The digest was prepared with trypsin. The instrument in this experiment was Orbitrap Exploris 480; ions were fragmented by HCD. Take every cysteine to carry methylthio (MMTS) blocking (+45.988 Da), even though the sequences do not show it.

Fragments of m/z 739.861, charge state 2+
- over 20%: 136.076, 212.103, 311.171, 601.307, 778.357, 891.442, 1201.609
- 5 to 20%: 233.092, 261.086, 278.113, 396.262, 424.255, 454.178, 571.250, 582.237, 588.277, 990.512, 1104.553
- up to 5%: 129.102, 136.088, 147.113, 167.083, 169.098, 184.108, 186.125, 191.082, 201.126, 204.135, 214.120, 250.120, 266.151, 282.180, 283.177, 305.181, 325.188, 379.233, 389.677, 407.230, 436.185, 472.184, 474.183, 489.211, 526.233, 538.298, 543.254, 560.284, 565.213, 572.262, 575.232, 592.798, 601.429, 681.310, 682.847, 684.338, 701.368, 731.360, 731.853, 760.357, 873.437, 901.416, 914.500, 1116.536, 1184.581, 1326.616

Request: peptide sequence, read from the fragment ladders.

For precursor m/z 739.861 and charge 2+: neutral mass 1477.707 Da.

Take water plus a proton (19.018) as the start and read the y series from the C-terminus:
y1 147.113: +128.095 = K
y2 204.135: +57.022 = G
y3 305.181: +101.046 = T
y4 454.178: +148.997 = C(+45.99)
y5 582.237: +128.059 = Q
y6 681.310: +99.073 = V
y7 778.357: +97.047 = P
y8 891.442: +113.085 = L/I
y9 990.512: +99.070 = V
y10 1104.553: +114.041 = N
y11 1201.609: +97.056 = P
Last y ion to whole peptide (MH+): 277.11 = tentatively C(+45.99) + K, or N + Y, order unknown

b ladder (N-terminus first), start = proton (1.007):
b2 278.113: +277.106 = tentatively C(+45.99) + K, or N + Y, order unknown
b4 489.211: +211.098 = tentatively N + P, order unknown
b5 588.277: +99.066 = V
b6 701.368: +113.091 = L/I

Reading, N- to C-terminus: [277.106]PNVLPVQCTGK (unresolved stretches are given as masses). Read L as L or I.

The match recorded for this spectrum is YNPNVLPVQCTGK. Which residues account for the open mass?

- YN: calculated 277.106, observed 277.106
Calculated mass 1477.706 Da; observed 1477.707 Da.

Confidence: confident
Assignments: 147.11 is y1, 204.14 is y2, 305.18 is y3, 454.18 is y4, 582.24 is y5, 681.31 is y6, 778.36 is y7, 891.44 is y8, 990.51 is y9, 1104.55 is y10, 1201.61 is y11, 601.31 is y11²⁺, 278.11 is b2, 489.21 is b4, 588.28 is b5, 701.37 is b6, 129.10 is y1-H2O, 186.13 is y2-H2O, 565.21 is y5-NH3, 873.44 is y8-H2O, 1184.58 is y11-NH3, 592.80 is y11-NH3²⁺, 261.09 is b2-NH3, 472.18 is b4-NH3, 571.25 is b5-NH3, 684.34 is b6-NH3, 250.12 is a2, 560.28 is a5, 184.11 is int(NP-CO), 212.10 is int(NP), 214.12 is int(NV), 311.17 is int(PNV), 325.19 is int(PVQ), 424.26 is int(PNVL), 474.18 is int(PVQC), 575.23 is int(PVQCT), 136.08 is Imm-Y